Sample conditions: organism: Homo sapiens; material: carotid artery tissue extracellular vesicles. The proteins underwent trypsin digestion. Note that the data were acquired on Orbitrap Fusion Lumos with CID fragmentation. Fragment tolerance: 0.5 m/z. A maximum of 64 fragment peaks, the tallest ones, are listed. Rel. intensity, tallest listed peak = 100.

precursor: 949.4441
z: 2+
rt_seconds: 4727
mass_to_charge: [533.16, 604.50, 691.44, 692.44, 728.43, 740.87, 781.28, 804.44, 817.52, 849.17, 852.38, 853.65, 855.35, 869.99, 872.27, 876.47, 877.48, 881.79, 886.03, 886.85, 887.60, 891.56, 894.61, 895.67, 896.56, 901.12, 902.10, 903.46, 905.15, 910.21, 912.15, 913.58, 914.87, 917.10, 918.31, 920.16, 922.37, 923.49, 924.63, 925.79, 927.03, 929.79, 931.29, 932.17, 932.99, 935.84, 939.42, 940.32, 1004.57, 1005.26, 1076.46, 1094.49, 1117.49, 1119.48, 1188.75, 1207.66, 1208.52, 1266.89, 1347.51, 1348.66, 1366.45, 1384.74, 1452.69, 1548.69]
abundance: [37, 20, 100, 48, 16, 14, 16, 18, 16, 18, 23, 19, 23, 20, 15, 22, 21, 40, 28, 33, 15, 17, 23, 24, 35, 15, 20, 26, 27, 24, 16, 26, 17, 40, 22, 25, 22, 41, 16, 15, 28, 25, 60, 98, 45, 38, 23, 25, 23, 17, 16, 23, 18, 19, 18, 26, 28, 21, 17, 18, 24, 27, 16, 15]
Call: DTM[+31.9898]SDQALEALSASLGTR (prob. 0.80) / something else (prob. 0.20)
Fragment annotation: 533.16 -> y5 | 604.50 -> y6 | 691.44 -> y7 | 804.44 -> y8 | 1004.57 -> y10 | 1117.49 -> y11 | 1188.75 -> y12 | 781.28 -> b7 | 894.61 -> b8 | 1094.49 -> b10 | 1207.66 -> b11 | 1452.69 -> b14 | 876.47 -> b8-H2O | 1076.46 -> b10-H2O | 1347.51 -> b13-H2O | 1348.66 -> b13-NH3 | 1548.69 -> b15-NH3 | 692.44 -> y7 M+1